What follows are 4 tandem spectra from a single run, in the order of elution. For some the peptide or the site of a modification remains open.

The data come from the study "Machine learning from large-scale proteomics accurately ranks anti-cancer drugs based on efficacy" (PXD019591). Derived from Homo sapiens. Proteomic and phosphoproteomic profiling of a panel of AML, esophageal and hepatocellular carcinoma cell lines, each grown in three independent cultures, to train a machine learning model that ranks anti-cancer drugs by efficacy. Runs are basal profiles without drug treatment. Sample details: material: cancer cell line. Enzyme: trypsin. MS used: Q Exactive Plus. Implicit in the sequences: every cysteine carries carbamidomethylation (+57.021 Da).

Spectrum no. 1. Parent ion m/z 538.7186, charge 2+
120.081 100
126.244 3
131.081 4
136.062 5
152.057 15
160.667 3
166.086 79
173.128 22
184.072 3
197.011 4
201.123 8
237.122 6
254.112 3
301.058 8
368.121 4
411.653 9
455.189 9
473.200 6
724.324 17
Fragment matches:
166.086	y(1) +F
237.122	y(2) +A
201.123	b(2) +SL
368.121	b(3) +S[Phospho]
173.128	a(2)
473.200	int(PSSNS)
120.081	Imm-F
Proposed peptide: SLS[Phospho]PSSNSAF (low)
Neutral mass: 1075.423 Da

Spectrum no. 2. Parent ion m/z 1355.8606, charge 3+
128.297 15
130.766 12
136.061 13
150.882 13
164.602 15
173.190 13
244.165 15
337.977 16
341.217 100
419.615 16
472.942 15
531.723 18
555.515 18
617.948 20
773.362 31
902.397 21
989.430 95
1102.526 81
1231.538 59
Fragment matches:
244.165	y(2) +PK
341.217	y(3) +P
773.362	y(7)
902.397	y(8) +E
989.430	y(9) +S
1102.526	y(10) +L
1231.538	y(11) +E
Proposed peptide: GEGTHSEEEGFAMDEEDS[Phospho]DGELNTWELSEGTNCPPK as its M+2 isotope (very low); GEGTHS[Phospho]EEEGFAMDEEDSDGELNTWELSEGTNCPPK as its M+2 isotope (very low); GEGT[Phospho]HSEEEGFAMDEEDSDGELNTWELSEGTNCPPK as its M+2 isotope (very low); GEGTHSEEEGFAMDEEDSDGELNT[Phospho]WELSEGTNCPPK as its M+2 isotope (very low)
Too few site-determining ions to place the modification firmly.
Neutral mass: 4064.560 Da (M+2 peak)

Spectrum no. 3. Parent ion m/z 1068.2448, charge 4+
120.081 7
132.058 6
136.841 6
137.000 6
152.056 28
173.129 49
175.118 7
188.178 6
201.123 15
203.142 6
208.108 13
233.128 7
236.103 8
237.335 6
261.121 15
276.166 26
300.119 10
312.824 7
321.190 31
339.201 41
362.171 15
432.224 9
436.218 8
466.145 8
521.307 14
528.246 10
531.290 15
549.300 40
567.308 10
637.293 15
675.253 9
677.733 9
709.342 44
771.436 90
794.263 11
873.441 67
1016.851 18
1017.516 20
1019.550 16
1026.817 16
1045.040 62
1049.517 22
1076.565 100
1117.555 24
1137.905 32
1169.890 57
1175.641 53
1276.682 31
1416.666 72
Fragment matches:
175.118	y(1) +R
276.166	y(2) +T
771.436	y(7)
1019.550	y(9) +FT
1076.565	y(10) +G
1175.641	y(11) +V
1276.682	y(12) +T
1045.040	y(20) 2+
201.123	b(2) +TV
567.308	b(6)-H3PO4
173.129	a(2)
120.081	Imm-F
Proposed peptide: TVSS[Phospho]PIPY[Phospho]TPS[Phospho]PSSSRPISPGLSYASHTVGFTPPTSLTR (very low); TVSS[Phospho]PIPY[Phospho]TPSPSSSRPIS[Phospho]PGLSYASHTVGFTPPTSLTR (very low); TVSS[Phospho]PIPY[Phospho]T[Phospho]PSPSSSRPISPGLSYASHTVGFTPPTSLTR (very low); TVS[Phospho]S[Phospho]PIPYTPS[Phospho]PSSSRPISPGLSYASHTVGFTPPTSLTR (very low)
Too few site-determining ions to place the modification firmly.
Neutral mass: 4268.950 Da

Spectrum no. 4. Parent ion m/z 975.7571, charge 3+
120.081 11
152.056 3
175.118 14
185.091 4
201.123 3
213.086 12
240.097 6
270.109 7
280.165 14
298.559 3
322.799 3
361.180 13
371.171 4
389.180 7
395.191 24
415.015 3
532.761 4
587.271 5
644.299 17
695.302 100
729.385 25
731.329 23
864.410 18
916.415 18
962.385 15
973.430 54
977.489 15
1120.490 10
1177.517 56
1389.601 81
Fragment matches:
175.118	y(1) +R
361.180	y(3) +GE
587.271	y(5) +PE
644.299	y(6) +G
731.329	y(7) +S
916.415	y(9) +GQ
973.430	y(10) +G
1120.490	y(11) +F
1177.517	y(12) +G
1389.601	y(14) +PN[Deamidated]
695.302	y(14) 2+
185.091	b(2) +SP
962.385	b(9)
280.165	b(3)-H2O
395.191	b(4)-H2O
864.410	b(9)-H3PO4
977.489	b(10)-H3PO4
201.123	int(LS)
213.086	int(DP)
270.109	int(PN[Deamidated]G)
120.081	Imm-F
Proposed peptide: SPLDPDS[Phospho]GLLSCTLPN[Deamidated]GFGGQSGPEGER (high)
Share of listed intensity explained: 90%; From protein: Sentrin-specific protease 3 (SENP3, Q9H4L4); Neutral mass: 2924.249 Da